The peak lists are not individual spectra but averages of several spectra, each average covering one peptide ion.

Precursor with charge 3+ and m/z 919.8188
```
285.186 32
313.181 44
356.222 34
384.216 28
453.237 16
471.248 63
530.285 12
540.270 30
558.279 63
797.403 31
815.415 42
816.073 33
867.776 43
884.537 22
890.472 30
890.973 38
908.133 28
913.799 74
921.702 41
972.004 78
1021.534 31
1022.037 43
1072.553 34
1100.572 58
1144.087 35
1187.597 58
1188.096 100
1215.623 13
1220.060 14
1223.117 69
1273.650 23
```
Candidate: GVGVASSGTVYSTDVADHAVGLLVDVLR (strong)
PTMs: none | Formula: C120H197N33O41 | Theoretical neutral mass: 2756.4345 Da | Bond coverage: 9 of 27
Annotated peaks: 285.19 [a4], 313.18 [b4], 356.22 [a5], 384.22 [b5], 453.24 [b6-H2O], 471.25 [b6], 530.29 [a7], 540.27 [b7-H2O], 558.28 [b7], 797.40 [b10-H2O], 815.42 [b10], 867.78 [y26+++], 884.54 [y8], 890.47 [y17++], 890.97 [y17++ iso1], 913.80 [prec-H2O+++], 972.00 [y18++], 1021.53 [y19++], 1022.04 [y19++ iso1], 1100.57 [y21++], 1144.09 [y22++], 1187.60 [y23++], 1188.10 [y23++ iso1], 1223.12 [y24++]

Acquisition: Origin (species): Zea mays. Acquired with CID fragmentation.